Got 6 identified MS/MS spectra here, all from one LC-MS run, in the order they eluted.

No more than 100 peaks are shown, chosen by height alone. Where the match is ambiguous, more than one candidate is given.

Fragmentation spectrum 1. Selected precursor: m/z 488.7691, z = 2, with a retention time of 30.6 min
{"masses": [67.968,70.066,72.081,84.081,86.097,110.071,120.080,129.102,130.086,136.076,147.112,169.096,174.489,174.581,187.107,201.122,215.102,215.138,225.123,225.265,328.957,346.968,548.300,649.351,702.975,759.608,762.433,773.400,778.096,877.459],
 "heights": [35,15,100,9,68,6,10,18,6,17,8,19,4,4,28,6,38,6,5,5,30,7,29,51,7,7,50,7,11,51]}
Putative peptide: VDLTSNSLK
Match probability: 99%
Not ruled out: none close
Error: -0.0 ppm
Matched peaks:
147.112: y1
548.300: y5
649.351: y6
762.433: y7
877.459: y8
215.102: b2
129.102: y1-H2O
130.086: y1-NH3
187.107: a2
201.122: internal SL
215.138: internal LT
72.081: imm. V
84.081: imm. K-NH3
86.097: imm. L/I

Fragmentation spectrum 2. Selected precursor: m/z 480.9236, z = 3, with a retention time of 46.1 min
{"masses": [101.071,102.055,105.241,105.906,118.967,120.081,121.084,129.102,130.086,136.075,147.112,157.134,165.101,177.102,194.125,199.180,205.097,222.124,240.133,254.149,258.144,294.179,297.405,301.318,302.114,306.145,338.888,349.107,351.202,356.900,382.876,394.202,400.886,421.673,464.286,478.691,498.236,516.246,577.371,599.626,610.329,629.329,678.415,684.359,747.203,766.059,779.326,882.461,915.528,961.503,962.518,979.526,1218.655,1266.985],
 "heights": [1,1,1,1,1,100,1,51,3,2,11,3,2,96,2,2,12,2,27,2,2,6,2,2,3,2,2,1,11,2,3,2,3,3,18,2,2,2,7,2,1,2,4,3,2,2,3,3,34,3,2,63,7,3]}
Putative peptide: GFEKPGM(ox)TLIGFK
Match probability: 99%
Not ruled out: none close
Error: +0.5 ppm
Matched peaks:
147.112: y1
294.179: y2
351.202: y3
464.286: y4
577.371: y5
678.415: y6
882.461: y8
979.526: y9
205.097: b2
129.102: y1-H2O
130.086: y1-NH3
915.528: y9-CH4SO
961.503: y9-H2O
1218.655: y11-H2O
610.329: y11-NH3²⁺
177.102: a2
306.145: a3
240.133: internal EK-H2O
258.144: internal EK
302.114: internal PGM(ox)
516.246: internal PGM(ox)TL
629.329: internal PGM(ox)TLI
102.055: imm. E
120.081: imm. F
121.084: imm. F isotope

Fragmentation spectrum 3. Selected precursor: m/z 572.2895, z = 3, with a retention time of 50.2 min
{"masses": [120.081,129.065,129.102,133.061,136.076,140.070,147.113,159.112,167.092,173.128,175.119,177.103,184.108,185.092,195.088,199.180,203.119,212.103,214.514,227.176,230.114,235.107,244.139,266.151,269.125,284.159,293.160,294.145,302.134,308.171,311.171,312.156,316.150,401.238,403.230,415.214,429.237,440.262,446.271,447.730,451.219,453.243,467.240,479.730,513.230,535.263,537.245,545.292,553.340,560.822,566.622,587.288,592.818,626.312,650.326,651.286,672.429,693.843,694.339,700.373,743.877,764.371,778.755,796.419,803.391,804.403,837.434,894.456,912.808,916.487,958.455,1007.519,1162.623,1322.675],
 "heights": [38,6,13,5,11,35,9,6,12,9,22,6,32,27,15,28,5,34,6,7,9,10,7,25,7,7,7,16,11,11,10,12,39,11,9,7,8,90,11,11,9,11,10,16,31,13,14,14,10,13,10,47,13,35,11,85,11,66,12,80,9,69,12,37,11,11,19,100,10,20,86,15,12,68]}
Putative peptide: QTVSDLIGHLNTNM(ox)R
Match probability: 99%
Not ruled out: none close
Error: -0.1 ppm
Matched peaks:
175.119: y1
537.245: y4
269.125: y4²⁺
651.286: y5
764.371: y6
451.219: y7²⁺
958.455: y8
479.730: y8²⁺
592.818: y10²⁺
650.326: y11²⁺
693.843: y12²⁺
230.114: b2
587.288: y5-CH4SO
700.373: y6-CH4SO
837.434: y7-CH4SO
894.456: y8-CH4SO
447.730: y8-CH4SO²⁺
1322.675: y12-CH4SO
212.103: b2-H2O
311.171: b3-H2O
312.156: b3-NH3
513.230: b5-H2O
626.312: b6-H2O
796.419: b8-H2O
467.240: b9-H2O²⁺
302.134: internal VSD
308.171: internal IGH
316.150: internal SDL
429.237: internal SDLI
694.339: y12²⁺ isotope

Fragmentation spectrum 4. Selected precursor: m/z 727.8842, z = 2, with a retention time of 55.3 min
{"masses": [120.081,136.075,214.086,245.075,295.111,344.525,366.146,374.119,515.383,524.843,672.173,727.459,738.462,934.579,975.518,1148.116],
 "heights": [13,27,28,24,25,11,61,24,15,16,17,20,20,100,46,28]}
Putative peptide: (ac)-SDEFPVPKPIQR
Match probability: 90%
Not ruled out: none close
Error: -1.8 ppm
Matched peaks:
738.462: y6
934.579: y8
245.075: b2
374.119: b3
120.081: imm. F

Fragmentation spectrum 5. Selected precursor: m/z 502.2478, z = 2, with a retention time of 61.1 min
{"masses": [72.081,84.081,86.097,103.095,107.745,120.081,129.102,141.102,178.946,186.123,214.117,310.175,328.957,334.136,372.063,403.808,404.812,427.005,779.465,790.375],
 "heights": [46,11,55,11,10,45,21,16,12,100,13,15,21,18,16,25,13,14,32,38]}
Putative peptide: NVFDAFYK
Match probability: 85%
Not ruled out: none close
Error: -0.0 ppm
Matched peaks:
310.175: y2
790.375: y6
214.117: b2
129.102: y1-H2O
186.123: a2
72.081: imm. V
84.081: imm. K-NH3
120.081: imm. F

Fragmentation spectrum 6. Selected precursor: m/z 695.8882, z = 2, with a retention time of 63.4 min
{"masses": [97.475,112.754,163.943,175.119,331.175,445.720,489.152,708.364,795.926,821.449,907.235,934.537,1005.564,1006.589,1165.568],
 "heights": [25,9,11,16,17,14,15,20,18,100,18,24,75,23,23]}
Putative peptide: ISNAALIQELYR
Match probability: 90%
Not ruled out: none close
Error: +0.2 ppm
Matched peaks:
175.119: y1
708.364: y5
821.449: y6
934.537: y7
1005.564: y8

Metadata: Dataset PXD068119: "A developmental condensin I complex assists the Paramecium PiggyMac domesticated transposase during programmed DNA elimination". Species: Paramecium tetraurelia. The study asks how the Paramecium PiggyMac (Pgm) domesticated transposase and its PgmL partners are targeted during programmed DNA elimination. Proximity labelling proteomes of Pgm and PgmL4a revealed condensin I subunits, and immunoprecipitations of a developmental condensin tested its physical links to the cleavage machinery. The proteins had been digested by trypsin. Acquisition was done on timsTOF Pro 2.